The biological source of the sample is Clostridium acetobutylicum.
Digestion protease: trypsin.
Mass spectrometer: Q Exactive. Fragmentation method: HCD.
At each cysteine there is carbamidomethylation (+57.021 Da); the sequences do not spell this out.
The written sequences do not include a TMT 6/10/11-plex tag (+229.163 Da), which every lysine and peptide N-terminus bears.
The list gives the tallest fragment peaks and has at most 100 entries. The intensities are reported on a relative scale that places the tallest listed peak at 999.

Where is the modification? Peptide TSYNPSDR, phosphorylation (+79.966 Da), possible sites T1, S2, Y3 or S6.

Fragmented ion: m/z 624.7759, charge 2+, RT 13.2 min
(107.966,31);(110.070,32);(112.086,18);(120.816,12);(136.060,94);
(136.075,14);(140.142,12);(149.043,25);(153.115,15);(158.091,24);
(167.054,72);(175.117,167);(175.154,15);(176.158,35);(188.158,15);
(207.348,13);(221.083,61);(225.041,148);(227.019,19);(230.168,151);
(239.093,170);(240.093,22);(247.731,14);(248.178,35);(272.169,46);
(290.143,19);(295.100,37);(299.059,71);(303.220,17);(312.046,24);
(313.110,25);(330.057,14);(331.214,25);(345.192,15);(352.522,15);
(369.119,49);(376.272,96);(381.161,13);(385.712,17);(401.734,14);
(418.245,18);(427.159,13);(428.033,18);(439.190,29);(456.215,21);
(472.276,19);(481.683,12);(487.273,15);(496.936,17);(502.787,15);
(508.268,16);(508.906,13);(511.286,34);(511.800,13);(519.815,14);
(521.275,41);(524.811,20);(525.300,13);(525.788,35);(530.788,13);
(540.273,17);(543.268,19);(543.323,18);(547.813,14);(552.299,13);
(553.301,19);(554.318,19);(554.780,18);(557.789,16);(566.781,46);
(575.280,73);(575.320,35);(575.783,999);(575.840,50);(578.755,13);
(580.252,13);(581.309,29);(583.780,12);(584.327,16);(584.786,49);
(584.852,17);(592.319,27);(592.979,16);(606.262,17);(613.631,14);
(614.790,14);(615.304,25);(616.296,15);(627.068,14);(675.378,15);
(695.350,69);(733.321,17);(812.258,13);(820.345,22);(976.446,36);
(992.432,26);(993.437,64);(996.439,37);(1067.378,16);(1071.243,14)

Take b3 at 581.309 and b4 at 695.350: this evidence fits S6 and not Y3. b2 at 418.245, b3 at 581.309 and b4 at 695.350 can be matched with the modification on S6, but not with it on S2. The ion evidence from b1 at 331.214, b3 at 581.309 and b4 at 695.350 matches a modified S6 and not a modification on T1. Site assignment: S6 (TSYNPS(ph)DR).

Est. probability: 99%
Peak annotations: 112.086 (Imm-R-NH3), 136.075 (Imm-Y), 158.091 (y1-NH3), 175.117 (y1), 230.168 (whole tag), 290.143 (y2), 303.220 (a1), 331.214 (b1), 418.245 (b2), 456.215 (y4-H3PO4), 575.783 (precursor-H3PO4^2+), 581.309 (b3), 695.350 (b4), 733.321 (y6-H3PO4), 820.345 (y7-H3PO4), 976.446 (b7-H3PO4)